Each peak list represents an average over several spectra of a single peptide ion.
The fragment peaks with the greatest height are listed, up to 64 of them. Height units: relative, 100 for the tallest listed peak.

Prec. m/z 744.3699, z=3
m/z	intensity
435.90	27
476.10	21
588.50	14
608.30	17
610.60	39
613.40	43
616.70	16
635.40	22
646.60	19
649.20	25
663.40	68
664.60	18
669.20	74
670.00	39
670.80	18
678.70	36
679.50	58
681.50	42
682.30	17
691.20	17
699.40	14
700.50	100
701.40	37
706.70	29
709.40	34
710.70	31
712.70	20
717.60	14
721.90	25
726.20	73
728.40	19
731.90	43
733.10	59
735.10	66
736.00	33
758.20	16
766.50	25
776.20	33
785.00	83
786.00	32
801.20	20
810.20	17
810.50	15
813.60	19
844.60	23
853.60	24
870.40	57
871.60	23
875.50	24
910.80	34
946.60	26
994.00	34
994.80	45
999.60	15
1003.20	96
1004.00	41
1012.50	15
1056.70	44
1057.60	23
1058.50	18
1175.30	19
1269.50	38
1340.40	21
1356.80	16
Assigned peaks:
ion	m/z
y8^2+	435.90
y4	476.10
b10^2+	588.50
y11^2+	610.60
y5	613.40
b11^2+	616.70
a6	635.40
b6	663.40
b6 iso1	664.60
y18^3+	669.20
y12^2+	678.70
b12^2+	681.50
y6	700.50
y6 iso1	701.40
b14^2+	766.50
y14^2+	785.00
b15^2+	810.20
y7	813.60
y15-H2O^2+	844.60
y15^2+ or y8-NH3	853.60
y8	870.40
y8 iso1	871.60
b8	875.50
y16^2+	910.80
y9	999.60
y18^2+	1003.20
b9	1012.50
y10	1056.70
y10 iso1	1057.60
y12	1356.80
Top hit: LLNANHPDHYGEGLSHLTSR
Assignment confidence: very strong
Theoretical neutral mass: 2230.0879 Da; Organism: Schizosaccharomyces pombe

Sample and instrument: Species of origin: Schizosaccharomyces pombe. Dissociation method: CID. Fragment masses are of low resolution, good to about 0.5 m/z.